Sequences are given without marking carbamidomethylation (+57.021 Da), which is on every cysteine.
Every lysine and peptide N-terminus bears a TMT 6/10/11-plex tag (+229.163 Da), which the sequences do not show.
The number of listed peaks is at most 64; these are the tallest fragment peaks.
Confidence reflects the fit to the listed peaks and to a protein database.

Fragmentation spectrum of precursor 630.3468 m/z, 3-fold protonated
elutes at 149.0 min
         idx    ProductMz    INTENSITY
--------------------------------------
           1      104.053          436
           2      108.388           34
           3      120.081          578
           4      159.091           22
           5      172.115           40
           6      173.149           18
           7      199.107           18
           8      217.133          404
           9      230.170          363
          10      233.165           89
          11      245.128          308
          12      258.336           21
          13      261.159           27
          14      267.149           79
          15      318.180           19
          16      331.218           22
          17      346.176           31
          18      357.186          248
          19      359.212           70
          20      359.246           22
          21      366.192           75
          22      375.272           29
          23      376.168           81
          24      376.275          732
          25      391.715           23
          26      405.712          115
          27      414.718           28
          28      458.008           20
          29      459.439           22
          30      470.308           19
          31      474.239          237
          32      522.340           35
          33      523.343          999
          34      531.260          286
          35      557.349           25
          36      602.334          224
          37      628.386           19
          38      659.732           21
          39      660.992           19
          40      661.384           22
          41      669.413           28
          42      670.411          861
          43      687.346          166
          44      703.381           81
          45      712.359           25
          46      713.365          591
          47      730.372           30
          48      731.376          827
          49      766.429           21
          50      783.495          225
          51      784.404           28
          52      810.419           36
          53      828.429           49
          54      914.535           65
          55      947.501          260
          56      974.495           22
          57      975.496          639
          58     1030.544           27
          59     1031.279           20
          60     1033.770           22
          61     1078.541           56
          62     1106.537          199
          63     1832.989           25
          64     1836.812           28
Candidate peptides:
* EDGVTPFMIFFK (very high, 99%)
PTMs: only the fixed ones
Elemental formula: C85[13C]8H139N15[15N]2O22S
Calculated mass: 1888.0210 Da
Intensity explained: 84%
Taxon: Mus musculus
Residues whose order the peaks leave open: V4-T5
Ion assignments: 523.343 y2, 670.411 y3, 731.376 b5, 376.275 y1, 975.496 b7, 713.365 b5-H2O, 120.081 imm. F, 104.053 imm. M, 217.133 int(PF-CO), 230.170 tag ion, 245.128 int(PF), 531.260 b3, 947.501 a7, 474.239 b2, 783.495 y4, 1106.537 b8, 233.165 int(IF-CO), 703.381 a5, 376.168 int(PFM), 359.212 b1, 914.535 y5, 1078.541 a8, 828.429 b6, 810.419 b6-H2O, 346.176 int(TPF), 261.159 int(IF), 331.218 a1, 359.246 y1-NH3, 199.107 int(TP)

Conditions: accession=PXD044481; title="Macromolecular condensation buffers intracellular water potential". Sample from Mus musculus. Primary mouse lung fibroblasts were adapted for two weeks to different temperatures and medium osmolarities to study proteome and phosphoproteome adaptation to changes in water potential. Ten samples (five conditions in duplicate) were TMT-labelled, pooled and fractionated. Recorded for this sample: material: primary lung fibroblasts; tmt channels: control, hypoosmotic, hyperosmotic, low temperature, high temperature (duplicates) mixed in one run. The proteins underwent trypsin digestion. MS instrument: Q Exactive | fragmentation: HCD.